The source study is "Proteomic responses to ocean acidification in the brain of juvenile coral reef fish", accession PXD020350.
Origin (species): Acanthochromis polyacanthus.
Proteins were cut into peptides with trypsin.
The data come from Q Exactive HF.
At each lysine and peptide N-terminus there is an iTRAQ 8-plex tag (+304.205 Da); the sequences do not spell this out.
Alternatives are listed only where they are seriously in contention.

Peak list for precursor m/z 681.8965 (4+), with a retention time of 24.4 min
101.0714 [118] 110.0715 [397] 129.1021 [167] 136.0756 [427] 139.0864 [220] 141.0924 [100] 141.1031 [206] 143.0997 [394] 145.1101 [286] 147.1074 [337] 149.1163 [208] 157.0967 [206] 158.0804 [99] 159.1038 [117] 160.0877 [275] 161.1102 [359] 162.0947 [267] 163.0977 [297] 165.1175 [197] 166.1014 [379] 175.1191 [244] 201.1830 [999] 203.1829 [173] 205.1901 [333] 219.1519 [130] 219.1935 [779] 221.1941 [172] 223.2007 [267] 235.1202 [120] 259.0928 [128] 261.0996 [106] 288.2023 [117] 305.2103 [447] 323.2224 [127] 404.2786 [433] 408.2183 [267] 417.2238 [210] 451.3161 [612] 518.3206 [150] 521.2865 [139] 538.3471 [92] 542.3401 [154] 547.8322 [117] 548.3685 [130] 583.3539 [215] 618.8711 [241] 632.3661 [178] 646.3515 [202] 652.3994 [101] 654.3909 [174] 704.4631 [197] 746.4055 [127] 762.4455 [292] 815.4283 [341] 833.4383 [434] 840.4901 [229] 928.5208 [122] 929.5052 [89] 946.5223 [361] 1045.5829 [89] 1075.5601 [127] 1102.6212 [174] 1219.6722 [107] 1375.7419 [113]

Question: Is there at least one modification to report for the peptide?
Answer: None.

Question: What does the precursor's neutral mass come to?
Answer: From (m/z − 1.00728) × 4 we get 2723.557 Da.

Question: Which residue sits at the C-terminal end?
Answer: Residue: lysine (K).

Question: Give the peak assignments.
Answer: 101.0714 -> Q immonium | 136.0756 -> Y immonium | 305.2103 -> intact tag | 404.2786 -> b1+ | 451.3161 -> y1+ | 518.3206 -> b2+ | 632.3661 -> b3+ | 652.3994 -> y9++ | 704.4631 -> y4+ | 746.4055 -> b4+ | 762.4455 -> y11++ | 815.4283 -> b5-H2O+ | 833.4383 -> b5+ | 840.4901 -> y13++ | 928.5208 -> b6-H2O+ | 929.5052 -> b6-NH3+ | 946.5223 -> b6+ | 1045.5829 -> b7+ | 1102.6212 -> b8+

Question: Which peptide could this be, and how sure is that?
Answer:
#1 VNNNSLVGVGYTQTLRPGVK, 99%

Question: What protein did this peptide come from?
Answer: Non-selective voltage-gated ion channel VDAC2 (A0A3Q1EJC2), residues 237 to 256.

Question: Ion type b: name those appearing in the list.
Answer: b1, b2, b3, b4, b5, b6, b7 and b8.

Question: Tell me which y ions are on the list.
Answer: y1, y4, y9, y11 and y13.